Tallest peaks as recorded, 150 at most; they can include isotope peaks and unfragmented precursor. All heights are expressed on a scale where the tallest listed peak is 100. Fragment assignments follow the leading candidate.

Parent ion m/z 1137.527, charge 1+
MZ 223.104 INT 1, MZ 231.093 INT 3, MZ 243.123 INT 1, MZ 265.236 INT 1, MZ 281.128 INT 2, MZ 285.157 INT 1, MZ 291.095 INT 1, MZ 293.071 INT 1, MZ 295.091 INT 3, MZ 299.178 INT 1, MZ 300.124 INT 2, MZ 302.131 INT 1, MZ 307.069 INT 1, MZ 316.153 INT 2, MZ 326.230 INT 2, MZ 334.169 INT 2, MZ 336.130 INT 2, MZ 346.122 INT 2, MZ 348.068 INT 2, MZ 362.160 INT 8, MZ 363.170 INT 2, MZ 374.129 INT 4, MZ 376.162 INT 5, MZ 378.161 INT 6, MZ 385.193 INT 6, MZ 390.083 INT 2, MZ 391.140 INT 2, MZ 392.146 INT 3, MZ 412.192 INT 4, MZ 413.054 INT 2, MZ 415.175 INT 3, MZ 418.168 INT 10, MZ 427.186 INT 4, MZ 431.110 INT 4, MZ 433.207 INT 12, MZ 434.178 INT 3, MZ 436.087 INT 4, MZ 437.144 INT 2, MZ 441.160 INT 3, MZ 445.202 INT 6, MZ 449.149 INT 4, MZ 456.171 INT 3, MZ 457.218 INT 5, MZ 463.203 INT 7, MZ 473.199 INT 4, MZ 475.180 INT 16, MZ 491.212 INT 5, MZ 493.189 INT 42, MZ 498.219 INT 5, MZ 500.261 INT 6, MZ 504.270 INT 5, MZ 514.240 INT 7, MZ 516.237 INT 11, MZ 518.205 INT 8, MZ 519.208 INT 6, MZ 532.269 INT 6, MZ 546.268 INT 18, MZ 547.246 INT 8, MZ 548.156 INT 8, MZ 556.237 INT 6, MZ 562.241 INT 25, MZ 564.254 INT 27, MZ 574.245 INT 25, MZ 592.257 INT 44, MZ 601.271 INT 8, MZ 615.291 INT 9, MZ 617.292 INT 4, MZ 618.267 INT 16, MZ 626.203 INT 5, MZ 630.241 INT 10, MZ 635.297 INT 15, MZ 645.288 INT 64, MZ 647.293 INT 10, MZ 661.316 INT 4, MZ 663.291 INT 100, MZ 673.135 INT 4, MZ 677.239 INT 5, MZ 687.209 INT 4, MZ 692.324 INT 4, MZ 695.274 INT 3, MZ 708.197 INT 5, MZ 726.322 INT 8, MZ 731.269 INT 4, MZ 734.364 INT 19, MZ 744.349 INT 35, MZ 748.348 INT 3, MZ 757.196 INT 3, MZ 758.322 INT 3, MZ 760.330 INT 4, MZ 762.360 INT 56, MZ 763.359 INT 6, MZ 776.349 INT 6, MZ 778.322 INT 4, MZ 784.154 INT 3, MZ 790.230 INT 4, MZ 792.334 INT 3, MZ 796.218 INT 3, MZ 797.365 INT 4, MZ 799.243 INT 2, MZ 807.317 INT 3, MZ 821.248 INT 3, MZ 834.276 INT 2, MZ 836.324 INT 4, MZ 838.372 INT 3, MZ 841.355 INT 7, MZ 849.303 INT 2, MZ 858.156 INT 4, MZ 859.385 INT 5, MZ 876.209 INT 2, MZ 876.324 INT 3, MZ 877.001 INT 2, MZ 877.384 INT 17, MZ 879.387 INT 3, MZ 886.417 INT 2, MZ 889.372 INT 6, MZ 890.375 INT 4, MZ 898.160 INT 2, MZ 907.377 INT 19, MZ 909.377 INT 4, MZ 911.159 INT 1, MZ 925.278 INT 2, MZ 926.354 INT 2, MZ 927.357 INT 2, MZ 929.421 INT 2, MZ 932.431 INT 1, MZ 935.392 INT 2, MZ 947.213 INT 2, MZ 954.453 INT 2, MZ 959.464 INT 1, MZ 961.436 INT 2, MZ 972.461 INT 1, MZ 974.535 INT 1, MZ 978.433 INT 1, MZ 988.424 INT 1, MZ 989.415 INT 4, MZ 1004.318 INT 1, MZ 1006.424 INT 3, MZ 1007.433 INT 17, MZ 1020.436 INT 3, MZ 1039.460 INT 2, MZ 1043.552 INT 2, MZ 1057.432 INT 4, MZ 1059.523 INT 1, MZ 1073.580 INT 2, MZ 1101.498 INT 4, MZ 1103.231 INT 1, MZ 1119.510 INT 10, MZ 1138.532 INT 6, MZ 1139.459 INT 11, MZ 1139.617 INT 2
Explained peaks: 376.16 y3 +DEL | 546.27 y5 +AV | 231.09 b2 +TE | 378.16 b3 +F | 493.19 b4 +D | 592.26 b5 +V | 663.29 b6 +A | 762.36 b7 +V | 877.38 b8 +D | 1006.42 b9 +E | 457.22 y4-H2O | 574.25 b5-H2O | 645.29 b6-H2O | 744.35 b7-H2O | 859.39 b8-H2O | 988.42 b9-H2O | 564.25 a5 | 635.30 a6 | 734.36 a7 | 978.43 a9 | 1119.51 prec-H2O | 374.13 int. EFD-H2O | 392.15 int. EFD | 415.18 int. AVDE | 433.21 int. FDVA | 491.21 int. EFDV | 763.36 b7 isotope
Top hit: TEFDVAVDEL (99%)
Modified residues: none
Explained intensity: 50%
Backbone bonds with an ion: 8 of 9
Source protein: Hexokinase-2 (HK2, P52789)
Location: 723-732
Taxon: Homo sapiens
Stretches of unproven order: T1-E2

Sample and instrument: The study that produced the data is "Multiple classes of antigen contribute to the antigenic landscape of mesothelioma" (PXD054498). The sample analysed here came from Homo sapiens. Prep note: protease digestion skipped. Spectra from Bruker Daltonics timsTOF series.